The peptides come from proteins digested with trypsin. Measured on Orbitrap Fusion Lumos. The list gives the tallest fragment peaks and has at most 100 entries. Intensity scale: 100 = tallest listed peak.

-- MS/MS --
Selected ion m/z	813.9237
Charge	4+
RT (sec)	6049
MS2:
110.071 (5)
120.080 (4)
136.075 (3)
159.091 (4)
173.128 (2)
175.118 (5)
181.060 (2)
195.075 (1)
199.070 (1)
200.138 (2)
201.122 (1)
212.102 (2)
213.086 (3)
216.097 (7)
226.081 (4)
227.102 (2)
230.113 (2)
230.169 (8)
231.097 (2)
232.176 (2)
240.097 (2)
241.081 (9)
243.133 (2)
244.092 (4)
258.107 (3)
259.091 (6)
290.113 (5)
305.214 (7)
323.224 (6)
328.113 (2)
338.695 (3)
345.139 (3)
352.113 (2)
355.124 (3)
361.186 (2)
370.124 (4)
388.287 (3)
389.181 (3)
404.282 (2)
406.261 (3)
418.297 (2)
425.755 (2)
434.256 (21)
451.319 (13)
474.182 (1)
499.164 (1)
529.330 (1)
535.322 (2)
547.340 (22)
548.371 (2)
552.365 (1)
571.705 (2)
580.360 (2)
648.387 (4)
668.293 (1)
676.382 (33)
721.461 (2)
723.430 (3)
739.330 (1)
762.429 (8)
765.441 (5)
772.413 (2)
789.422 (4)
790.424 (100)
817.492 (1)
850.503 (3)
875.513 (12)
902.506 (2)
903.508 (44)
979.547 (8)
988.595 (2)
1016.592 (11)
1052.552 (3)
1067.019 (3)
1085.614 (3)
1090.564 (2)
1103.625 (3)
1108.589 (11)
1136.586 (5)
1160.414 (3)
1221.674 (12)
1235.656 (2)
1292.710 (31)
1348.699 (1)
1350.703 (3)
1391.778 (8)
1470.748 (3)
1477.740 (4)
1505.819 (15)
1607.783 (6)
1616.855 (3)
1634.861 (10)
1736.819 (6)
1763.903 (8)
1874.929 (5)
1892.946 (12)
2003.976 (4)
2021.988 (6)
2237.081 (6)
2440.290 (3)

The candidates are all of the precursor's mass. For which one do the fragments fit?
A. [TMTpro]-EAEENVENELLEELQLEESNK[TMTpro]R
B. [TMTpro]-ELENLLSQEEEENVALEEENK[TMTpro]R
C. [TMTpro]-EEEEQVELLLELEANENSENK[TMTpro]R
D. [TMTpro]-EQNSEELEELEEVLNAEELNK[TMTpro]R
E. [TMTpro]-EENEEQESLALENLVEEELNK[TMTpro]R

B fits best.

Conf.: very strong, 99%
Assigned peaks:
- 790.424: b4
- 903.508: b5
- 676.382: b3
- 1292.710: y8
- 547.340: b2
- 434.256: b1
- 1505.819: y10
- 1892.946: y13
- 1221.674: y7
- 875.513: a5
- 1016.592: b6
- 1108.589: y6
- 1634.861: y11
- 241.081: int. EE-H2O
- 1763.903: y12
- 979.547: y5
- 762.429: a4
- 1391.778: y9
- 305.214: intact tag
- 216.097: int. SQ
- 2021.988: y14
- 2237.081: y16
- 259.091: int. EE
- 175.118: y1
- 1874.929: y13-H2O
- 244.092: int. EN
- 226.081: int. EN-H2O
- 648.387: a3
- 2003.976: y14-H2O
- 406.261: a1
- 850.503: y4
- 258.107: int. QE
- 1103.625: b7
- 1067.019: y15-NH3^2
- 1616.855: y11-H2O
- 345.139: int. SQE
- 1085.614: b7-H2O
- 231.097: int. EE-CO
- 425.755: y4^2
- 240.097: int. QE-H2O
- 243.133: int. LE
- 173.128: int. LS-CO
- 721.461: y3
- 772.413: b4-H2O
- 230.113: int. QE-CO
- 988.595: a6
- 474.182: int. SQEE
- 529.330: b2-H2O
- 201.122: int. LS